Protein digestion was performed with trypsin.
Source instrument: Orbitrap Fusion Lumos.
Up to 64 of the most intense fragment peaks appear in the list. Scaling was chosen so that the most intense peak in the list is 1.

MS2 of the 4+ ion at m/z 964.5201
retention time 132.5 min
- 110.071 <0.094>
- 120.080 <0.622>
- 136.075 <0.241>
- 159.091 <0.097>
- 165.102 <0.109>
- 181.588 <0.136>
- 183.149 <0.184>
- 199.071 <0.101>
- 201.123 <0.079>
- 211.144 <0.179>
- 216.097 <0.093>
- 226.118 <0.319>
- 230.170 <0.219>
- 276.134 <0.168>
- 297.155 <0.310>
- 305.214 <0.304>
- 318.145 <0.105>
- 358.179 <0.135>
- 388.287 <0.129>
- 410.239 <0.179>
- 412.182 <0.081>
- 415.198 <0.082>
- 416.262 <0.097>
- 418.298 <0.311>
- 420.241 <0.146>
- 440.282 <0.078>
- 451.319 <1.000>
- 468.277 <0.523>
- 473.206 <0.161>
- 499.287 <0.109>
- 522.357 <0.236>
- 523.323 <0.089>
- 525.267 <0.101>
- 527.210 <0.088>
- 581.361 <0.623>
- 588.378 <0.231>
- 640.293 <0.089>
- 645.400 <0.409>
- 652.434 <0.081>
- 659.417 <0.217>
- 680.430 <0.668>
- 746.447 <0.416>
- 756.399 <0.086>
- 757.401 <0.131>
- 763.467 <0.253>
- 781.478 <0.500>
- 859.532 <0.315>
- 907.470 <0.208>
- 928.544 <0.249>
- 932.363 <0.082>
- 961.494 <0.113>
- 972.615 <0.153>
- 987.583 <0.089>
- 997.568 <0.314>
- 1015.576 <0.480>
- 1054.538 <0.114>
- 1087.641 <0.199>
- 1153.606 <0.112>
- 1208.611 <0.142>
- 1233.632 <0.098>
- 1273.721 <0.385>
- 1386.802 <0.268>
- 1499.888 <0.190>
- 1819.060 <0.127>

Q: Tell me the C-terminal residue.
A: Residue: lysine (K).

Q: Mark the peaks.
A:
y1+ +K[+304.2071]	451.319
y2+ +H	588.378
y3+ +G	645.400
y4+ +T	746.447
y5+ +L	859.532
y6+ +I	972.615
y7+ +D	1087.641
y8+ +W	1273.721
y9+ +I	1386.802
y10+ +I	1499.888
b1+ +[+304.2071]-Y	468.277
b2+ +L	581.361
b3+ +V	680.430
b4+ +T	781.478
b5+ +F	928.544
b6+ +S	1015.576
b4-H2O+	763.467
b6-H2O+	997.568
a1+	440.282
a3+	652.434
a6+	987.583
PL-CO internal	183.149
VT internal	201.123
PL internal	211.144
PQ internal	226.118
PQA internal	297.155
PLM[+15.9949] internal	358.179
PQAI internal	410.239
DPQA internal	412.182
IWD internal	415.198
PLM[+15.9949]D internal	473.206
PQAII internal	523.323
immonium H	110.071
immonium F	120.080
immonium Y	136.075
immonium W	159.091
tag ion	305.214

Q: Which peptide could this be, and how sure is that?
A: [+304.2071]-YLVTFSPLM[+15.9949]DTQDDPQAIIIWDILTGHK[+304.2071]
Assignment confidence: confident, 99%

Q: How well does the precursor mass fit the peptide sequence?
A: Taking 964.5188 as the calculated m/z, the error equals +1.3 ppm.

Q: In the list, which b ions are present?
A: b1, b2, b3, b4, b5 and b6.

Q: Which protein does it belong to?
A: Eukaryotic translation initiation factor 3 subunit B (Eif3b, Q8JZQ9), residues 376 to 403.

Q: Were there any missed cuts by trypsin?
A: Zero missed sites.